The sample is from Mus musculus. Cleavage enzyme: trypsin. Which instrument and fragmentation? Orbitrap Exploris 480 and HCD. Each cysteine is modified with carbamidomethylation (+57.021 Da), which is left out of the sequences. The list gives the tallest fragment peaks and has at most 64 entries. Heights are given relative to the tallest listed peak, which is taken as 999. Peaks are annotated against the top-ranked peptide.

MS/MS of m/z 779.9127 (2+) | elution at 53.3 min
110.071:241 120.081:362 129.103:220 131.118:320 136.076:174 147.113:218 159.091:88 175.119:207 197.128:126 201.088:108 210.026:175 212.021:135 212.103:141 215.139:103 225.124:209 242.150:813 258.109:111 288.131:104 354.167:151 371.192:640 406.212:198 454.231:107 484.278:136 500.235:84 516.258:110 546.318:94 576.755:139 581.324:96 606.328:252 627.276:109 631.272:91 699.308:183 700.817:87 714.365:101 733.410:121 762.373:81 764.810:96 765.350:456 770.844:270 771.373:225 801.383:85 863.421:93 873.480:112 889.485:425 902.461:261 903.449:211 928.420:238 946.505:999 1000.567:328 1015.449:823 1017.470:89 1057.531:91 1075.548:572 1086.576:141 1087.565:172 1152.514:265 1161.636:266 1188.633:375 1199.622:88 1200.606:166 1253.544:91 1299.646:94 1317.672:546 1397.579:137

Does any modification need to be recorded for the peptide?
No modifications to list.

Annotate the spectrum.
y1-H2O = 129.103; y1 = 147.113; b2-NH3 = 225.124; b2 = 242.150; QE internal = 258.109; b3-NH3 = 354.167; b3 = 371.192; y3 = 406.212; b4 = 484.278; QELE internal = 500.235; y5 = 606.328; y13-H2O++ = 714.365; y8 = 889.485; y9 = 946.505; y10-H2O = 1057.531; y10 = 1075.548; y11 = 1188.633; y12 = 1317.672

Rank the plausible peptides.
LQELEGPSVSIMQK - 99%